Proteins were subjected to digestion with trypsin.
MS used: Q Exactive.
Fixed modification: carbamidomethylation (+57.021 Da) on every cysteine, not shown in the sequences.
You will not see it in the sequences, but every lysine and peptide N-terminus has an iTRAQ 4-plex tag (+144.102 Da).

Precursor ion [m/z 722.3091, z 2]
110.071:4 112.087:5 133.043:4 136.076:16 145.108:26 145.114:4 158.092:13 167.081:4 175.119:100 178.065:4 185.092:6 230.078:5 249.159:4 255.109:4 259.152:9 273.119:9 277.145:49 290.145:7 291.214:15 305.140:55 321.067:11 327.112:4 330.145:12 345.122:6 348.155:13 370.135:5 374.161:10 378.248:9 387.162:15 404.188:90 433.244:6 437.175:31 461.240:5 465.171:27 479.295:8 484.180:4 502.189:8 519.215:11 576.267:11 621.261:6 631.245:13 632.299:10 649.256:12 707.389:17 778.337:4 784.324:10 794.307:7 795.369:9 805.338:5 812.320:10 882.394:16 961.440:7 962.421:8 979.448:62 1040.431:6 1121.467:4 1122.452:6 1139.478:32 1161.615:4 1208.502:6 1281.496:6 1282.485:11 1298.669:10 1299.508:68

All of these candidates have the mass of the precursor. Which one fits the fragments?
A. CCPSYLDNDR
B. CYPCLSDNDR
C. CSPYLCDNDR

Answer: A (CCPSYLDNDR). In terms of matched b and y ions, the counts are 14 for A, 7 for B and 7 for C.

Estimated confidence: 99%
Assigned peaks: 112.087 Imm-R-NH3, 133.043 Imm-C(cam), 136.076 Imm-Y, 145.108 tag ion, 158.092 y1-NH3+, 167.081 int(PS-H2O), 175.119 y1+, 185.092 int(PS), 230.078 int(DN), 273.119 y2-NH3+, 277.145 a1+, 290.145 y2+, 305.140 b1+, 327.112 int(CPS-H2O), 330.145 int(PSY-H2O), 345.122 int(CPS), 348.155 int(PSY), 387.162 y3-NH3+, 404.188 y3+, 437.175 a2+, 461.240 int(PSYL), 465.171 b2+, 502.189 y4-NH3+, 519.215 y4+, 576.267 int(PSYLD), 621.261 a4+, 631.245 b4-H2O+, 632.299 y5+, 649.256 b4+, 778.337 y6-NH3+, 784.324 a5+, 794.307 b5-H2O+, 795.369 y6+, 812.320 b5+, 882.394 y7+, 961.440 y8-H2O+, 962.421 y8-NH3+, 979.448 y8+, 1040.431 b7+, 1121.467 y9-H2O+, 1122.452 y9-NH3+, 1139.478 y9+